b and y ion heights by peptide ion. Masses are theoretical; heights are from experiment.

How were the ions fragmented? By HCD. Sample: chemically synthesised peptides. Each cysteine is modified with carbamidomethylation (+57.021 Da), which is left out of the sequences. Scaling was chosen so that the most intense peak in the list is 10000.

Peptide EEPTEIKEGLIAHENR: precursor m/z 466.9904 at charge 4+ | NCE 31
BEGIN PEAKS
175.119 : 1084 = y1
259.092 : 1595 = b2
278.135 : 4087 = y4^2+
289.162 : 2935 = y2
313.654 : 2432 = y5^2+
370.196 : 1716 = y6^2+
389.547 : 930 = y10^3+
418.204 : 3845 = y3
426.738 : 492 = y7^2+
427.242 : 1545 = y11^3+
455.249 : 2761 = y8^2+
470.256 : 712 = y12^3+
503.939 : 5649 = y13^3+
519.770 : 3760 = y9^2+
536.290 : 10000 = y14^3+
555.263 : 6548 = y4
583.817 : 6475 = y10^2+
626.300 : 9727 = y5
640.359 : 3252 = y11^2+
704.881 : 1986 = y12^2+
739.385 : 3118 = y6
755.405 : 4299 = y13^2+
852.469 : 290 = y7
909.490 : 2585 = y8
1038.533 : 2267 = y9
1166.628 : 273 = y10
END PEAKS

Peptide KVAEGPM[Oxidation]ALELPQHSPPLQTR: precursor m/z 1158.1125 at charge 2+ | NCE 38
BEGIN PEAKS
175.119 : 1398 = y1
485.272 : 808 = b5
614.362 : 1566 = y5
637.354 : 788 = y11^2+
711.415 : 7437 = y6
798.447 : 3872 = y7
935.506 : 1921 = y8
1160.617 : 10000 = y10
1273.701 : 2218 = y11
1402.744 : 1324 = y12
1515.828 : 1422 = y13
1586.865 : 974 = y14
END PEAKS

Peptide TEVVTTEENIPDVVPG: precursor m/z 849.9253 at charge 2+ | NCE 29
BEGIN PEAKS
173.092 : 10000 = y2
231.098 : 387 = b2
272.160 : 531 = y3
330.166 : 620 = b3
429.234 : 341 = b4
583.309 : 335 = y6
631.330 : 126 = b6
760.372 : 180 = b7
889.415 : 327 = b8
1003.458 : 992 = b9
1116.542 : 2800 = b10
1427.690 : 171 = b13
1526.758 : 150 = b14
END PEAKS

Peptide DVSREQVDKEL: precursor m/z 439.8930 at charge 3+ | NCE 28
BEGIN PEAKS
132.102 : 601 = y1
215.103 : 1432 = b2
261.145 : 225 = y2
294.143 : 68 = b5^2+
302.171 : 77 = y5^2+
358.172 : 112 = b6^2+
389.239 : 485 = y3
430.722 : 142 = y7^2+
504.266 : 763 = y4
508.772 : 298 = y8^2+
552.288 : 10000 = y9^2+
587.278 : 131 = b5
593.789 : 170 = b10^2+
601.822 : 284 = y10^2+
603.335 : 342 = y5
715.337 : 1921 = b6
731.393 : 95 = y6
814.405 : 65 = b7
860.436 : 184 = y7
929.432 : 50 = b8
END PEAKS

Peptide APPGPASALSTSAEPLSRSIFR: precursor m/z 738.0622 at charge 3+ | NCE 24
BEGIN PEAKS
169.097 : 3032 = b2
175.119 : 89 = y1
266.150 : 250 = b3
323.171 : 503 = b4
420.224 : 36 = b5
488.290 : 167 = y8^2+
491.261 : 35 = b6
649.330 : 64 = b8
682.370 : 3430 = y12^2+
725.886 : 165 = y13^2+
782.428 : 163 = y14^2+
817.947 : 182 = y15^2+
861.463 : 254 = y16^2+
896.981 : 69 = y17^2+
945.508 : 956 = y18^2+
946.000 : 1103 = b20^2+
974.018 : 850 = y19^2+
1022.545 : 10000 = y20^2+
1071.071 : 58 = y21^2+
1237.606 : 56 = b14
END PEAKS

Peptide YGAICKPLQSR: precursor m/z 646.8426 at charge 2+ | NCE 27
BEGIN PEAKS
175.119 : 631 = y1
221.092 : 1545 = b2
262.151 : 594 = y2
292.129 : 5278 = b3
364.724 : 186 = y6^2+
390.210 : 320 = y3
405.213 : 1152 = b4
444.740 : 1504 = y7^2+
501.282 : 2810 = y8^2+
503.294 : 283 = y4
536.800 : 2529 = y9^2+
565.311 : 3005 = y10^2+
600.346 : 10000 = y5
693.339 : 919 = b6
728.441 : 3220 = y6
790.392 : 112 = b7
888.472 : 6479 = y7
903.476 : 125 = b8
1001.556 : 910 = y8
1031.534 : 140 = b9
1072.593 : 199 = y9
1118.566 : 172 = b10
1129.615 : 121 = y10
END PEAKS

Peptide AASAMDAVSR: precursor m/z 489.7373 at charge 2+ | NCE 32
BEGIN PEAKS
143.081 : 4077 = b2
175.119 : 974 = y1
230.114 : 2087 = b3
262.151 : 1348 = y2
301.151 : 556 = b4
339.666 : 957 = y6^2+
361.219 : 1428 = y3
375.184 : 84 = y7^2+
418.700 : 93 = y8^2+
432.257 : 5645 = y4
547.283 : 8931 = y5
678.324 : 10000 = y6
749.361 : 4622 = y7
836.393 : 9546 = y8
907.430 : 596 = y9
END PEAKS

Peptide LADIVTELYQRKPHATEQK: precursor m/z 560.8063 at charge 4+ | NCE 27
BEGIN PEAKS
147.113 : 275 = y1
185.128 : 1958 = b2
275.171 : 459 = y2
300.155 : 1379 = b3
405.709 : 60 = y7^2+
413.239 : 227 = b4
462.581 : 70 = y11^3+
500.276 : 152 = y12^3+
505.262 : 58 = y4
512.308 : 70 = b5
543.290 : 211 = y13^3+
547.807 : 88 = y9^2+
555.642 : 82 = b14^3+
576.972 : 1222 = y14^3+
609.995 : 3296 = y15^3+
611.836 : 124 = y10^2+
613.356 : 138 = b6
647.690 : 1642 = y16^3+
651.856 : 90 = b11^2+
686.032 : 10000 = y17^3+
693.368 : 392 = y11^2+
709.711 : 5112 = y18^3+
713.358 : 127 = y6
749.910 : 338 = y12^2+
810.410 : 192 = y7
814.431 : 415 = y13^2+
864.955 : 1400 = y14^2+
914.489 : 839 = y15^2+
971.031 : 48 = y16^2+
END PEAKS

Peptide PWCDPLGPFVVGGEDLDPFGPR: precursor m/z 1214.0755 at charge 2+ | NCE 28
BEGIN PEAKS
272.172 : 205 = y2
284.139 : 2421 = b2
329.193 : 579 = y3
444.170 : 2074 = b3
559.197 : 6938 = b4
573.314 : 10000 = y5
656.250 : 292 = b5
688.341 : 422 = y6
769.334 : 2164 = b6
801.425 : 1488 = y7
826.355 : 3130 = b7
916.452 : 586 = y8
934.981 : 3486 = y18^2+
992.494 : 302 = y19^2+
1070.476 : 881 = b9
1072.510 : 440 = y20^2+
1102.516 : 924 = y10
1159.538 : 4080 = y11
1169.545 : 1232 = b10
1258.606 : 2451 = y12
1268.613 : 1545 = b11
1325.635 : 301 = b12
1357.675 : 970 = y13
1601.796 : 2881 = y15
1658.817 : 2325 = y16
1854.837 : 732 = b17
1868.954 : 1295 = y18
END PEAKS

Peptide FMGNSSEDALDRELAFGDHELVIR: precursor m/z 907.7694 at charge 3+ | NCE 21
BEGIN PEAKS
175.119 : 1007 = y1
279.116 : 1997 = b2
288.203 : 505 = y2
383.732 : 954 = y6^2+
450.181 : 891 = b4
469.756 : 1447 = y8^2+
537.213 : 472 = b5
543.291 : 1321 = y9^2+
578.809 : 774 = y10^2+
629.398 : 462 = y5
635.351 : 453 = y11^2+
726.807 : 694 = b13^2+
766.457 : 1180 = y6
777.923 : 2466 = y13^2+
783.349 : 897 = b14^2+
818.867 : 1040 = b15^2+
835.436 : 1392 = y14^2+
868.314 : 610 = b8
881.484 : 508 = y7
891.979 : 1859 = y15^2+
927.497 : 3372 = y16^2+
938.505 : 1820 = y8
978.426 : 589 = b18^2+
985.010 : 1038 = y17^2+
1049.532 : 1401 = y18^2+
1085.574 : 1216 = y9
1093.048 : 2031 = y19^2+
1111.476 : 634 = b20^2+
1136.564 : 1769 = y20^2+
1156.611 : 1324 = y10
1167.462 : 717 = b11
1193.585 : 833 = y21^2+
1217.553 : 623 = b22^2+
1222.096 : 10000 = y22^2+
1287.616 : 871 = y23^2+
END PEAKS

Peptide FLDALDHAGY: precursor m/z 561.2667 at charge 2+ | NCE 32
BEGIN PEAKS
182.081 : 603 = y1
239.103 : 299 = y2
261.160 : 2646 = b2
310.140 : 81 = y3
376.187 : 1698 = b3
406.701 : 79 = b7^2+
447.199 : 2321 = y4
487.733 : 72 = y9^2+
562.226 : 1903 = y5
675.310 : 1560 = y6
746.347 : 2445 = y7
812.394 : 179 = b7
861.374 : 10000 = y8
883.431 : 119 = b8
940.452 : 202 = b9
974.458 : 1858 = y9
END PEAKS

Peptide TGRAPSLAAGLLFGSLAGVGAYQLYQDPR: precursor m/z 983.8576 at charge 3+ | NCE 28
BEGIN PEAKS
175.119 : 529 = y1
272.172 : 10000 = y2
386.215 : 242 = b4
387.199 : 693 = y3
413.233 : 129 = b9^2+
441.743 : 1122 = b10^2+
498.285 : 1903 = b11^2+
515.257 : 696 = y4
554.827 : 1301 = b12^2+
628.362 : 610 = b13^2+
656.872 : 433 = b14^2+
678.321 : 1172 = y5
683.383 : 411 = b7
700.388 : 543 = b15^2+
754.421 : 607 = b8
791.405 : 782 = y6
820.960 : 197 = b18^2+
825.458 : 526 = b9
882.479 : 1140 = b10
919.463 : 1010 = y7
995.563 : 1700 = b11
1082.526 : 1328 = y8
1108.647 : 1216 = b12
1136.626 : 200 = b24^2+
1153.564 : 820 = y9
1210.585 : 3413 = y10
1255.716 : 603 = b13
1309.654 : 630 = y11
1312.737 : 323 = b14
1366.675 : 1918 = y12
1399.769 : 270 = b15
1437.712 : 1143 = y13
1512.853 : 206 = b16
1583.890 : 360 = b17
1640.912 : 262 = b18
1694.850 : 256 = y16
END PEAKS

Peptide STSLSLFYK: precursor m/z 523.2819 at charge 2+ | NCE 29
BEGIN PEAKS
147.113 : 1450 = y1
310.176 : 3396 = y2
429.242 : 917 = y7^2+
457.245 : 2146 = y3
589.319 : 8784 = b6
736.388 : 10000 = b7
END PEAKS